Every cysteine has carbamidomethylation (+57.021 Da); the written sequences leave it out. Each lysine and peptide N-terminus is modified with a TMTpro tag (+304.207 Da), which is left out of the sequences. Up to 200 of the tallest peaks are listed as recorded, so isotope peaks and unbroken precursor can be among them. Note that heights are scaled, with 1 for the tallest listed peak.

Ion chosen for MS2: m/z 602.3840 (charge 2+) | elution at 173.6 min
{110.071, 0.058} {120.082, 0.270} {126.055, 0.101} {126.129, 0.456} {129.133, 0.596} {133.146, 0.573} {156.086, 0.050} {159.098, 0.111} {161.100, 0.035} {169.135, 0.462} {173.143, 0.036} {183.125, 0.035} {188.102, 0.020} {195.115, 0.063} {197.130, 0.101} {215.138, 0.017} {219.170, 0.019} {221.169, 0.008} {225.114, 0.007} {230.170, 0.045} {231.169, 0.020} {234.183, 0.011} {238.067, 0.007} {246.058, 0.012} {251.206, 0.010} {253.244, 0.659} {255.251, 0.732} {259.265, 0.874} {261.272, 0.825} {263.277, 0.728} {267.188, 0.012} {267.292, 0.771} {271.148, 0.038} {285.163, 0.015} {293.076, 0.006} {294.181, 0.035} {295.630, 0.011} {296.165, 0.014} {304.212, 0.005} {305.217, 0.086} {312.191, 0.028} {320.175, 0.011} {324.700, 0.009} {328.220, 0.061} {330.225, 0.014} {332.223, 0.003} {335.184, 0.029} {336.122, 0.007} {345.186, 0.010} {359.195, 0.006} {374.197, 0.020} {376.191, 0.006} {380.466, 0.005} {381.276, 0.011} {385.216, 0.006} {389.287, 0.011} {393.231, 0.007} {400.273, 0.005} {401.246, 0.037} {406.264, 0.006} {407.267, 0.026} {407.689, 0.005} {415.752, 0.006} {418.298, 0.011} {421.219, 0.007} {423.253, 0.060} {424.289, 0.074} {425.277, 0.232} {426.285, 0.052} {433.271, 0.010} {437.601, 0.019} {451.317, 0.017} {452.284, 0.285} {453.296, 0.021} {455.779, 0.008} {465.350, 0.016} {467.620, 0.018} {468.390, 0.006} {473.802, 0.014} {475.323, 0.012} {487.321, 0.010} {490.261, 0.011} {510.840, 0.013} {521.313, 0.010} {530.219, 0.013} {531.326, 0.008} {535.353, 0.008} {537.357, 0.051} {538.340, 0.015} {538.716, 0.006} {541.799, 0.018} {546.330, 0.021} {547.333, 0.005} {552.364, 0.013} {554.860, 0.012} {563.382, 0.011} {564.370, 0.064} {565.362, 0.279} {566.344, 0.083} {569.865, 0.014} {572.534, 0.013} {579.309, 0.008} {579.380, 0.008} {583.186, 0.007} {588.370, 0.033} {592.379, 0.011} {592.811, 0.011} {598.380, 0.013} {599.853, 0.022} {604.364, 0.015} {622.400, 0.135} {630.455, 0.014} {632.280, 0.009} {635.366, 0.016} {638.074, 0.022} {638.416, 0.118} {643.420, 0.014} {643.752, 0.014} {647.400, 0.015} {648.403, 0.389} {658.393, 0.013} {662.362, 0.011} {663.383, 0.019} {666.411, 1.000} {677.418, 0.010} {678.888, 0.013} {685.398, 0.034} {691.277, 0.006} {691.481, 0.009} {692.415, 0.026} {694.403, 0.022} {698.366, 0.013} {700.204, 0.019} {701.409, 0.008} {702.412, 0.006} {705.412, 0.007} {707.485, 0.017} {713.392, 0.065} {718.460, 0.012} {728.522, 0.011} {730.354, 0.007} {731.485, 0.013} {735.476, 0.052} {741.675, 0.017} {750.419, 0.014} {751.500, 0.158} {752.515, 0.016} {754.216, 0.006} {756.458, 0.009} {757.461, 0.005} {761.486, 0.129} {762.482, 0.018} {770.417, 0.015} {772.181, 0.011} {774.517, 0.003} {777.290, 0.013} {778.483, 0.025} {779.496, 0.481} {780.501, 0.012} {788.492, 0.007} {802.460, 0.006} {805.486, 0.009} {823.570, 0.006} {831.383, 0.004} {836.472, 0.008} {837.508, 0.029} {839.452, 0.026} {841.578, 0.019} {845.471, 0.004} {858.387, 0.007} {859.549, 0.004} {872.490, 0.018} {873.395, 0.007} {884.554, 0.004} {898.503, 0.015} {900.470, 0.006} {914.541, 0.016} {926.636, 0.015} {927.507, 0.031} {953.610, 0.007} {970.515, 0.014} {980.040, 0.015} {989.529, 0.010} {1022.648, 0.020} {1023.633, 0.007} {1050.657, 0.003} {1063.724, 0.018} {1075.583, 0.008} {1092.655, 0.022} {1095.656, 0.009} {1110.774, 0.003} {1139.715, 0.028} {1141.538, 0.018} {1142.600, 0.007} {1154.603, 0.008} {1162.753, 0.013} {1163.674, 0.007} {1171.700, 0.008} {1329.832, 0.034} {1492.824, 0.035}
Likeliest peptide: FLTLPPVL - 99%
Calculated mass: 1202.7599 Da; Observed mass: 1202.753 Da
Labelled peaks: 666.41: b3 | 129.13: reporter | 133.15: reporter | 779.50: b4 | 126.13: reporter | 648.40: b3-18 | 452.28: b1 | 565.36: b2 | 120.08: Imm-F | 425.28: y4 | 751.50: a4 | 761.49: b4-18 | 638.42: a3 | 424.29: a1 | 328.22: y3 | 294.18: int(PPV) | 312.19: int(TLP) | 231.17: y2 | 780.50: b4 iso1

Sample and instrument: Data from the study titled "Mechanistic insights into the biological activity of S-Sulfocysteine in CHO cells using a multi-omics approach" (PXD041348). The origin of the sample is Cricetulus griseus. Sample details: run type: fraction series; strain: CHO-K1 GS; material: cells; extract: tryptic peptides, high pH reversed-phase fraction; fraction: fraction 4. The proteins had been digested by trypsin. Data were collected on timsTOF Pro.